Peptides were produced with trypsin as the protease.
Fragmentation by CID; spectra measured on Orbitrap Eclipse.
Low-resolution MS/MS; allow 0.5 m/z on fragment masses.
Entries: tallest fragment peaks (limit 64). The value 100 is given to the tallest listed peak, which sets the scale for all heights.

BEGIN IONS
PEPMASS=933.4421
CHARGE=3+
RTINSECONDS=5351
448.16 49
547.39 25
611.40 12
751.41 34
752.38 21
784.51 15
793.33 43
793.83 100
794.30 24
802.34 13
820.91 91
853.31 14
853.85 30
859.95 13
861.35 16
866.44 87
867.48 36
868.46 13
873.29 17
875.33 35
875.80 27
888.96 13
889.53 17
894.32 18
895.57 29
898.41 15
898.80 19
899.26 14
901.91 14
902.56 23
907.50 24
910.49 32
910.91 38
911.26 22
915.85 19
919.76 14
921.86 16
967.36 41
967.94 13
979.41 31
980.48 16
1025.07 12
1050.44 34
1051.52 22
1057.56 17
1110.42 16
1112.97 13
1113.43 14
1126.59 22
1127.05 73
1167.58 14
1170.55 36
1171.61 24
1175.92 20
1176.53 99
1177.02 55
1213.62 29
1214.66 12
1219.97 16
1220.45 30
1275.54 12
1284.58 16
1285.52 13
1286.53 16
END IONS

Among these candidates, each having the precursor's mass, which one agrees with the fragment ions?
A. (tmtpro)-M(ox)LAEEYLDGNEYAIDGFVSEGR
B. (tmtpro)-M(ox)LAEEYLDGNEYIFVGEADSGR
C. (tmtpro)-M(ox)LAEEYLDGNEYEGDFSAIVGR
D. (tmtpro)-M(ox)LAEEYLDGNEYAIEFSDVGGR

A ((tmtpro)-M(ox)LAEEYLDGNEYAIDGFVSEGR). The matched b and y ions number 11 for A, 6 for B, 7 for C and 8 for D.

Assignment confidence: high
What each peak is: 793.83 [b11 2+], 1176.53 [b18 2+], 866.44 [y8], 448.16 [y4], 967.36 [b14 2+], 910.91 [b13 2+], 867.48 [y8 iso1], 1170.55 [b7], 875.33 [b12 2+], 751.41 [y7], 1050.44 [y10], 979.41 [y9], 1213.62 [y11], 547.39 [y5 or b2-H2O], 1171.61 [b7 iso1], 1126.59 [b17 2+], 1051.52 [y10 iso1], 752.38 [y7 iso1], 1057.56 [b6], 1284.58 [b20 2+], 980.48 [y9 iso1], 784.51 [b11-H2O 2+], 1214.66 [y11 iso1]